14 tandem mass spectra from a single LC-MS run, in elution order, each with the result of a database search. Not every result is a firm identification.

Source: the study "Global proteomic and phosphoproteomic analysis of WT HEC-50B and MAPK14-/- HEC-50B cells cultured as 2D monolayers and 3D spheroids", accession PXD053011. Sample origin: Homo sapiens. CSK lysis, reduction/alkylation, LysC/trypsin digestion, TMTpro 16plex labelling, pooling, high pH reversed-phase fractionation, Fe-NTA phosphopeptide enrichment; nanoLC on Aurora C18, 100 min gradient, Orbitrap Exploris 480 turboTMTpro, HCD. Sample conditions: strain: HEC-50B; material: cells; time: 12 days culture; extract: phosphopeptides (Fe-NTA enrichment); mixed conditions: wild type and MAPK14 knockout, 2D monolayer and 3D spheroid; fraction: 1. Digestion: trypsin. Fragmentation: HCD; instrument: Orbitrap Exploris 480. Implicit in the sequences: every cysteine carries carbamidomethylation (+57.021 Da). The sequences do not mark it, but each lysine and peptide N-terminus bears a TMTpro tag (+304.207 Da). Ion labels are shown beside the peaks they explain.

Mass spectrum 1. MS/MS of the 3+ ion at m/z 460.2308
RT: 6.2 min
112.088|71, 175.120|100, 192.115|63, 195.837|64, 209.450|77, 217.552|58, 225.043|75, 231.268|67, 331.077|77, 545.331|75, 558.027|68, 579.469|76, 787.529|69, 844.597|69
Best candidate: no reliable match

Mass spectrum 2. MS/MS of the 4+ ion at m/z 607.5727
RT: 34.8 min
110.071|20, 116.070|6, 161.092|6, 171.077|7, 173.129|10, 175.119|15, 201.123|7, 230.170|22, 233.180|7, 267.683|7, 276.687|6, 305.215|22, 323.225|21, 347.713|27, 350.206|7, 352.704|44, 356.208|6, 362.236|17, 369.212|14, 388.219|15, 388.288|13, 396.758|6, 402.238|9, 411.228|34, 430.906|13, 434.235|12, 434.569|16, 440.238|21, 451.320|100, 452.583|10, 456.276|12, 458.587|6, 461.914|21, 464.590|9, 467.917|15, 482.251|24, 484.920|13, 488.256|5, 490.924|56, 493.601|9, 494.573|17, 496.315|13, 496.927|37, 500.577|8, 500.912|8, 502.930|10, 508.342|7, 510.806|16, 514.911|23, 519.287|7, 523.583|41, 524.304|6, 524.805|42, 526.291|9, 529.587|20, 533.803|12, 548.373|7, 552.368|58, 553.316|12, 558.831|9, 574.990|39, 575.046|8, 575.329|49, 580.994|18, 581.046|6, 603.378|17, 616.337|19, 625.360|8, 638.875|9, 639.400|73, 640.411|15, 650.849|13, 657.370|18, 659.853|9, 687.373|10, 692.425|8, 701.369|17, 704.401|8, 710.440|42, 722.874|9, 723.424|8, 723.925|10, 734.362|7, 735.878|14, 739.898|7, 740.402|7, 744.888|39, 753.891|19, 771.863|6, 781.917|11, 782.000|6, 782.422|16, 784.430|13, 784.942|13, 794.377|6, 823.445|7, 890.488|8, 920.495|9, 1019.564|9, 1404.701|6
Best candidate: unassigned

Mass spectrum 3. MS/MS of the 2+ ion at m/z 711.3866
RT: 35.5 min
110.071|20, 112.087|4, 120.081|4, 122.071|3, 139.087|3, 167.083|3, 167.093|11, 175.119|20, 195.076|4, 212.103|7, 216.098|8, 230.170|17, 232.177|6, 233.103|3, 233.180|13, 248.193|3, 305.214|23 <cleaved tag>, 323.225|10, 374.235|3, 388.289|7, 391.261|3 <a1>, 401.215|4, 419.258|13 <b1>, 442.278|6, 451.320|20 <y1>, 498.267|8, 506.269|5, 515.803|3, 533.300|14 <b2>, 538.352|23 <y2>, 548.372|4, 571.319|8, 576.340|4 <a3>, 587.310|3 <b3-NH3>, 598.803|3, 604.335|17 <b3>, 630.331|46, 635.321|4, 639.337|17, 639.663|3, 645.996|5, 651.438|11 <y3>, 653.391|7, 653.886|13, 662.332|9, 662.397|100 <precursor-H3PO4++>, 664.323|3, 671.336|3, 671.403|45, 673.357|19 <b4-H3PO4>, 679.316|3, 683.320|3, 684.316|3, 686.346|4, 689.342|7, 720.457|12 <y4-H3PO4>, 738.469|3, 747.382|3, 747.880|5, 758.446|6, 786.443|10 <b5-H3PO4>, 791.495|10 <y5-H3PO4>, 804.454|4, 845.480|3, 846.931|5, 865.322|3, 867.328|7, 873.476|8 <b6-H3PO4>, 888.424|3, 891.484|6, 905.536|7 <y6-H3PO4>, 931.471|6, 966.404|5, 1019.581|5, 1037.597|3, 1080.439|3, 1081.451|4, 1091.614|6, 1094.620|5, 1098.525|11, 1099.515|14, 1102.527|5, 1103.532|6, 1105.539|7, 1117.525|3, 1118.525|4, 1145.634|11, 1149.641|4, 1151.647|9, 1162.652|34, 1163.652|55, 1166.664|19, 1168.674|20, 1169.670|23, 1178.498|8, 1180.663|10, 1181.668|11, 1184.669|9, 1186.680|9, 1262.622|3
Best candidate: NNAS[Phospho]LSK (0.85); alternatively none of these (0.15)

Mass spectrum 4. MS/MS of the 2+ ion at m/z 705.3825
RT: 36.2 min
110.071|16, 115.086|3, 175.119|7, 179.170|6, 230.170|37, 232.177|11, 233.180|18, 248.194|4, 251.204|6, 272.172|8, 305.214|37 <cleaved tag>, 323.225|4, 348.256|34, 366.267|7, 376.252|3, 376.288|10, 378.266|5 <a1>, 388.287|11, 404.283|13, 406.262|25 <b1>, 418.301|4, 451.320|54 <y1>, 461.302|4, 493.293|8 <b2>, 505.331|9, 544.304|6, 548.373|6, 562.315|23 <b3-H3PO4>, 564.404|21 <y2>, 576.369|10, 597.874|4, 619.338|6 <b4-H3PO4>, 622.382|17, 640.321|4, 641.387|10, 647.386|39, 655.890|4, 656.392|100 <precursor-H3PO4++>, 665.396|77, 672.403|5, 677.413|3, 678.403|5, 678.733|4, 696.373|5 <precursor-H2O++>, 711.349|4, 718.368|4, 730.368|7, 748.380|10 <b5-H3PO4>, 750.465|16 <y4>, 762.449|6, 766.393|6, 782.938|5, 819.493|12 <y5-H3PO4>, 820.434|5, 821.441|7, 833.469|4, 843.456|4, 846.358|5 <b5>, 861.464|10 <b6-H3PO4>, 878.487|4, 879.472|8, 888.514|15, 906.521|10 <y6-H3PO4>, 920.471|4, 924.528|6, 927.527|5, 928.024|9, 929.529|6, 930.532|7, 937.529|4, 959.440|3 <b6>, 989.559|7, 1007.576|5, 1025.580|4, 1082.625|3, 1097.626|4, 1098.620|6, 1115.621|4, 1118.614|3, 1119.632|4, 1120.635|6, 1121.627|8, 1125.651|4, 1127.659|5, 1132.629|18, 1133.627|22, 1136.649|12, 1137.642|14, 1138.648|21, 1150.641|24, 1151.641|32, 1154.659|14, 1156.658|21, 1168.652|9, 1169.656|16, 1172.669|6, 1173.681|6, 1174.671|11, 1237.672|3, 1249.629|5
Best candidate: TSS[Phospho]GEIK (0.90)

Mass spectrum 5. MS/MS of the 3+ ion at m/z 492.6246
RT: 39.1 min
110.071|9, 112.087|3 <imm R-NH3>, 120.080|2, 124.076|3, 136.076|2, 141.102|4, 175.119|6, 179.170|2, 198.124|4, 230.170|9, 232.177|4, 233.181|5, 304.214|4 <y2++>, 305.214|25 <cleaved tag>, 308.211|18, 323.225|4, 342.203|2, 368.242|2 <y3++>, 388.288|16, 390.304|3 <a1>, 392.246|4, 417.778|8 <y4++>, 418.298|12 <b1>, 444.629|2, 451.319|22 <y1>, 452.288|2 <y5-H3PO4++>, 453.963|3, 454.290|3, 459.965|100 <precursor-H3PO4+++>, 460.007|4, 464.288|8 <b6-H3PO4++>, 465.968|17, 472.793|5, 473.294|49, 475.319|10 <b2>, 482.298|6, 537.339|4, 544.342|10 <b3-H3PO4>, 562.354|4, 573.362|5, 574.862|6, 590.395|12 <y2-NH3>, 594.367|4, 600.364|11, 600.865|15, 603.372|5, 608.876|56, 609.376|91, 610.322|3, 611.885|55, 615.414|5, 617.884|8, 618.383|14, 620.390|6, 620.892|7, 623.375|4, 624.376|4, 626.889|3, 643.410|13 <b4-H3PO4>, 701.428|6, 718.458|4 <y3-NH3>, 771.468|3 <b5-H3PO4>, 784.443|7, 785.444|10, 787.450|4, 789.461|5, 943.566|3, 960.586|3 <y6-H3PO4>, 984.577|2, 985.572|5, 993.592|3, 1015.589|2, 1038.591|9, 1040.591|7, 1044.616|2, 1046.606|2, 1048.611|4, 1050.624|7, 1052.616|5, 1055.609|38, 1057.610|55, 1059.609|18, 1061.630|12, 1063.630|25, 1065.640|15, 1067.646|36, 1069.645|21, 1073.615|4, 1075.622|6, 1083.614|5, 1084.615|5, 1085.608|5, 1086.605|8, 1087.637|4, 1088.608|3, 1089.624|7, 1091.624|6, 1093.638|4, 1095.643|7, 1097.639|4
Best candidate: LGS[Phospho]VQRK (0.95)

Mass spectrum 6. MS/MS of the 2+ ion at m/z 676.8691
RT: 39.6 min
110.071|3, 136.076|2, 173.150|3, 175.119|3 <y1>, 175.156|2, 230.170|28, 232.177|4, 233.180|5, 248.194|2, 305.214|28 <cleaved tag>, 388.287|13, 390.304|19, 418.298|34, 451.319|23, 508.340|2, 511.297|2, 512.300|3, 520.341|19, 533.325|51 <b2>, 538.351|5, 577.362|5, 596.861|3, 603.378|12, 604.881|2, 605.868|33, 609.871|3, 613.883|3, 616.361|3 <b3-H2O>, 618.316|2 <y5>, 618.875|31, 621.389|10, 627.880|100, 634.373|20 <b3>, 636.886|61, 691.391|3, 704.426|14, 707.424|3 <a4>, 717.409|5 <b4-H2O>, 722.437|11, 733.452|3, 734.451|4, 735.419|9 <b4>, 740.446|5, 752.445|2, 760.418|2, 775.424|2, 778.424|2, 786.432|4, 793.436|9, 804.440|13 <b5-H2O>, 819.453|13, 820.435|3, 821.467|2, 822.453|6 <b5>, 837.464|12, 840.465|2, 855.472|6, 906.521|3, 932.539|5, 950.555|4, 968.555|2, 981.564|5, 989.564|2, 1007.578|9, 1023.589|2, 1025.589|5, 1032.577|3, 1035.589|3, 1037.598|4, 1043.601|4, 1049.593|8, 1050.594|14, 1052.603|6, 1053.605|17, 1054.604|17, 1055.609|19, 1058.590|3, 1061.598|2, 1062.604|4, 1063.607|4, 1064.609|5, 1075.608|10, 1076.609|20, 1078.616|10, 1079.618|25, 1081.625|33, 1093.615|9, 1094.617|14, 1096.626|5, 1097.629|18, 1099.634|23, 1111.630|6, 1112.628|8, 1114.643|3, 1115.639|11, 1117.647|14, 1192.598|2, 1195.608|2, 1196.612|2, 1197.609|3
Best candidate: DLTTSDQLR (0.35); alternatively none of these (0.65)

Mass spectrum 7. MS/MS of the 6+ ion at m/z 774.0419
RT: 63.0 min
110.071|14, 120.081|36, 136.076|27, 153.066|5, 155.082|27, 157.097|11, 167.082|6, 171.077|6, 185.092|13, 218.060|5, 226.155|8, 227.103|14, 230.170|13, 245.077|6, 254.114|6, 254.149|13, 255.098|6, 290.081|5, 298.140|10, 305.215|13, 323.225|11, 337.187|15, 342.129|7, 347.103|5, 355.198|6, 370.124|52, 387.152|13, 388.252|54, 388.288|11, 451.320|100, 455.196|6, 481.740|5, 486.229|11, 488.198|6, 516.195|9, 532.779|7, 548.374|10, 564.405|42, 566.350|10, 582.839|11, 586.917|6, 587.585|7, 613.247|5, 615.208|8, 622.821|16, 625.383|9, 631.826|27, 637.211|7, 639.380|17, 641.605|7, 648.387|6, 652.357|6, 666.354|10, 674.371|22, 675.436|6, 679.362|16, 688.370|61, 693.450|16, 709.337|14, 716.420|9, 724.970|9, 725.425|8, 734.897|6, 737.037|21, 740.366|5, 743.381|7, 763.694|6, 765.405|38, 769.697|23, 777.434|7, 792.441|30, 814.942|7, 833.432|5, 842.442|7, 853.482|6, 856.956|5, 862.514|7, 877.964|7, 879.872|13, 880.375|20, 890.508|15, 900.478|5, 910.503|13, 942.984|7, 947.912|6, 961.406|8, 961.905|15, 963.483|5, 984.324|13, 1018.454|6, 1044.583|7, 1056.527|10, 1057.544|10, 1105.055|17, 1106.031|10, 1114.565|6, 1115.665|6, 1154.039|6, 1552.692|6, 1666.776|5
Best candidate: unidentified

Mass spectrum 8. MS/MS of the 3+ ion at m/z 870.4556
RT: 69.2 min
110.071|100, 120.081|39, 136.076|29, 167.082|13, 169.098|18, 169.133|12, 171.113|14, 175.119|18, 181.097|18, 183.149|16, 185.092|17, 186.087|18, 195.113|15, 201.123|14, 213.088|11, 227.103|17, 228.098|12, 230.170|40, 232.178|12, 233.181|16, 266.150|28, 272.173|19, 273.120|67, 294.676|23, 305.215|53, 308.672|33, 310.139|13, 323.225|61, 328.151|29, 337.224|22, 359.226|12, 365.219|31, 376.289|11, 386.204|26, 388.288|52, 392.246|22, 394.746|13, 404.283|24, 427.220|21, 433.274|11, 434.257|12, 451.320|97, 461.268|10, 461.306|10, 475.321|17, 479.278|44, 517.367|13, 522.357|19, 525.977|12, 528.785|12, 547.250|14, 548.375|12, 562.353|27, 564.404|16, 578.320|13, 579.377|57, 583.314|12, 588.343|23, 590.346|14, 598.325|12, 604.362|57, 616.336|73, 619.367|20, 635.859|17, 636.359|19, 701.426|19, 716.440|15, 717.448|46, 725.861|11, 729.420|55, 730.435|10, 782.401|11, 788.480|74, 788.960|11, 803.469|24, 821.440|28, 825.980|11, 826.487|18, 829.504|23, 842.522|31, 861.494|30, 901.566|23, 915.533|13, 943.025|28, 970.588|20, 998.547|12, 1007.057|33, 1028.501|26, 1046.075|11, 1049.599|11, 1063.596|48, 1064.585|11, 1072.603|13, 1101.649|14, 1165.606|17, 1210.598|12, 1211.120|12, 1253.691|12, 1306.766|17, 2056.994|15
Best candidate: no confident match

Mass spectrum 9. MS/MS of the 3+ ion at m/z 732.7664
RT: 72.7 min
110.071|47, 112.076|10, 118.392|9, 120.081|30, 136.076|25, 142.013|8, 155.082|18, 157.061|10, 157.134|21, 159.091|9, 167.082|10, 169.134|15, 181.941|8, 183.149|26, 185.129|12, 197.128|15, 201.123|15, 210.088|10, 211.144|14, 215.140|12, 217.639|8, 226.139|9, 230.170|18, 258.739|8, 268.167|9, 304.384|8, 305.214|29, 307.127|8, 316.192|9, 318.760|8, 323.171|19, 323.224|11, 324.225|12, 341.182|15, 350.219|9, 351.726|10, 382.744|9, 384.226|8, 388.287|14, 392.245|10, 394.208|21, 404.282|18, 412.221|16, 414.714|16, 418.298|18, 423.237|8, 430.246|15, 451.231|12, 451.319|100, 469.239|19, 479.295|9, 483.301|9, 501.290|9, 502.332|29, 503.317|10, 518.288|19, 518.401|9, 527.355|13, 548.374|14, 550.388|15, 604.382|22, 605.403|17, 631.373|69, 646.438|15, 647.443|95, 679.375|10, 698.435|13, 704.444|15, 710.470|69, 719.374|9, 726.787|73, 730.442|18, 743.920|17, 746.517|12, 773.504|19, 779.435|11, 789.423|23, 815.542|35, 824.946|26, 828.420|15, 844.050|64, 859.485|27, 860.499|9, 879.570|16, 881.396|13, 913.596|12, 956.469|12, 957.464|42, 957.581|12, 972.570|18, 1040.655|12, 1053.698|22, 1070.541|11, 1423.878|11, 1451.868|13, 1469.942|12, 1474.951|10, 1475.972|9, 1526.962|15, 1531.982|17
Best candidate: none found

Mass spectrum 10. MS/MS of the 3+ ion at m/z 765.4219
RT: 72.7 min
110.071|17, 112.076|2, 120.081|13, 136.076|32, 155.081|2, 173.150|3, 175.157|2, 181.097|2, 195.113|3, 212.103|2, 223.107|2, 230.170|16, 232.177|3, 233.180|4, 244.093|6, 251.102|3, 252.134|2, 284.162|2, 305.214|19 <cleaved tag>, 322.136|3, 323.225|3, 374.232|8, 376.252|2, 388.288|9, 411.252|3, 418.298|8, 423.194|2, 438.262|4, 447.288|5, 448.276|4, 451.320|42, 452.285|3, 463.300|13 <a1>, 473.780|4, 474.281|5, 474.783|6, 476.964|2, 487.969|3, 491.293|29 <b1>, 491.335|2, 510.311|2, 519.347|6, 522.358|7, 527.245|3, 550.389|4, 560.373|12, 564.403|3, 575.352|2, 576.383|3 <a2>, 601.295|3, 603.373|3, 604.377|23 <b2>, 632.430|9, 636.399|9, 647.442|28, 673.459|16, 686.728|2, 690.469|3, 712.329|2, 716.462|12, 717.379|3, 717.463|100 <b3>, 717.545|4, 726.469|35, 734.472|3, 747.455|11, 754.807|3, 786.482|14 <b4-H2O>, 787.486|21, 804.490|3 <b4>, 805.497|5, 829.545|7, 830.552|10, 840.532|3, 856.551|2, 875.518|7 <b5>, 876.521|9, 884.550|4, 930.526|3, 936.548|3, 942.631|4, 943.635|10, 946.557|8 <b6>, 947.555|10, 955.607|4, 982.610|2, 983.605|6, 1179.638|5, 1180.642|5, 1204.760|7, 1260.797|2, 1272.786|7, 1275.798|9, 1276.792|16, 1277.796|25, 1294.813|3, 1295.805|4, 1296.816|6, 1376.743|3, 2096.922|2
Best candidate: WLLSAARDGTLRMWSAR (0.60); alternatively none of these (0.40)

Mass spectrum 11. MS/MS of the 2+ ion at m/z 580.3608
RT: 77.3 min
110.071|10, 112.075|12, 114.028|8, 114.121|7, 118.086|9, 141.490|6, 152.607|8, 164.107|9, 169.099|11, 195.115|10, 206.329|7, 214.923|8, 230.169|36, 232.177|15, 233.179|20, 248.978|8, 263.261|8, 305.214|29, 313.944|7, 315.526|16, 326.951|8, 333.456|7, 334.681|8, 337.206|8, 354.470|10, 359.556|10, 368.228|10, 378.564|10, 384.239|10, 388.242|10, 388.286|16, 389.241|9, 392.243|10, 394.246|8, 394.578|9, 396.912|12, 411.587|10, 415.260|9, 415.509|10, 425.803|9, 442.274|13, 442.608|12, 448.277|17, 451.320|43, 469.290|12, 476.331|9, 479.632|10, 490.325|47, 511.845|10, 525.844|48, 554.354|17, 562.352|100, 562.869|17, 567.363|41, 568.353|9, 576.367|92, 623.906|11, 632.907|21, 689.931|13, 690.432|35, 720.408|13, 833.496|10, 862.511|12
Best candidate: unknown

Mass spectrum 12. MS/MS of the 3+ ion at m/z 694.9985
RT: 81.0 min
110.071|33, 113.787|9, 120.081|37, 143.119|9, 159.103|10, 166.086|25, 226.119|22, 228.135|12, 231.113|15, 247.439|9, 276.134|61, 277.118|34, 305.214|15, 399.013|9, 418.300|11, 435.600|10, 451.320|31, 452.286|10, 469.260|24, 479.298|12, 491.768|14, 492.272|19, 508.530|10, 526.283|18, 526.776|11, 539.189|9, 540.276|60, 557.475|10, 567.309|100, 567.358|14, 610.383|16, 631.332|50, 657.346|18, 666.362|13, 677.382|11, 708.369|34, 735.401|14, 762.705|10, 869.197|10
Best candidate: unknown

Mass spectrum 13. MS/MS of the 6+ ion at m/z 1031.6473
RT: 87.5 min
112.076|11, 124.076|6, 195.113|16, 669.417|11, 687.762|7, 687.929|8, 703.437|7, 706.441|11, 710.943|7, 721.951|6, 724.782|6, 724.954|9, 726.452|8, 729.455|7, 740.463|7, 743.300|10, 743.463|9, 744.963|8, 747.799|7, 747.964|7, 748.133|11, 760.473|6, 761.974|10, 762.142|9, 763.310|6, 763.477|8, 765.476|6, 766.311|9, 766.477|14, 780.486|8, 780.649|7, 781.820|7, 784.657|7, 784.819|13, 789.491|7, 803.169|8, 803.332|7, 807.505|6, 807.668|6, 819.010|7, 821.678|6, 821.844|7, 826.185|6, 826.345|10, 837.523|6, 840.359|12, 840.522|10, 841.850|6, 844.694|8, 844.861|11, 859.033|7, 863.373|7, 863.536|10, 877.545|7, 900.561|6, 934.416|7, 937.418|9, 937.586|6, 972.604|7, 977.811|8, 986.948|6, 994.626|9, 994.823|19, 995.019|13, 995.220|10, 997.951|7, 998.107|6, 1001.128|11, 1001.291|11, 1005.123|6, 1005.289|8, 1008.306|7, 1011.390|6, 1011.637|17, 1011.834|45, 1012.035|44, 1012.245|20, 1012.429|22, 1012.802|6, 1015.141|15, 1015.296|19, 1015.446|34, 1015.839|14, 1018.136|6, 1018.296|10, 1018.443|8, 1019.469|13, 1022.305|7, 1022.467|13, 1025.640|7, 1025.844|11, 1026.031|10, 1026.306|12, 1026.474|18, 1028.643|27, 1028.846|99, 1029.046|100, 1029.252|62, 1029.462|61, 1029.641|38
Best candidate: no confident match

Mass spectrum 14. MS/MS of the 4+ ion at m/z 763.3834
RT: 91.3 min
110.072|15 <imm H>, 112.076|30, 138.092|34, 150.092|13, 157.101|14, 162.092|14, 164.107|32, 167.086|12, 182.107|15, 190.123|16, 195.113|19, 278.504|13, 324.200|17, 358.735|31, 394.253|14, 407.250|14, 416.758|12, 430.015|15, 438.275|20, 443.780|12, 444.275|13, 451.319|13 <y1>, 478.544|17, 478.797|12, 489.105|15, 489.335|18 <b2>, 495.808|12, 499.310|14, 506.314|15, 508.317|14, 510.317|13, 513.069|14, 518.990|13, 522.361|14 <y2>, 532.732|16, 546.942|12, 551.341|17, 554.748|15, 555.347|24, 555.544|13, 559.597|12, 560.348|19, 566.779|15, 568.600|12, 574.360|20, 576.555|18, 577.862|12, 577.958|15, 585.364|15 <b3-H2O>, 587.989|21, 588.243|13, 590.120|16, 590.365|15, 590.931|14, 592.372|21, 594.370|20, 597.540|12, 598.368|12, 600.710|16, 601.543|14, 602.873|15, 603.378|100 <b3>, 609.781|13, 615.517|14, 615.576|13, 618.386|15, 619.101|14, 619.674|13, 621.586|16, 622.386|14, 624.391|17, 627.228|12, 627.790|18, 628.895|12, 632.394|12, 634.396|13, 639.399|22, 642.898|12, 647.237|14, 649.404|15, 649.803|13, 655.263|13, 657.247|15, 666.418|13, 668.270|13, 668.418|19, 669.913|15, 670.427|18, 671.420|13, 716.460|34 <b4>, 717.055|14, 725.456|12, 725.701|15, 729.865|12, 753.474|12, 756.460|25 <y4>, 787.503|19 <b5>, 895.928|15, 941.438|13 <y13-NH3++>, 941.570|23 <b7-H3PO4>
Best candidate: LANLAAT[Phospho]ICSWEDDVNHSFAK (0.50); alternatively LANLAATICS[Phospho]WEDDVNHSFAK (0.35); alternatively none of these (0.15)
Too few site-determining ions to place the modification firmly.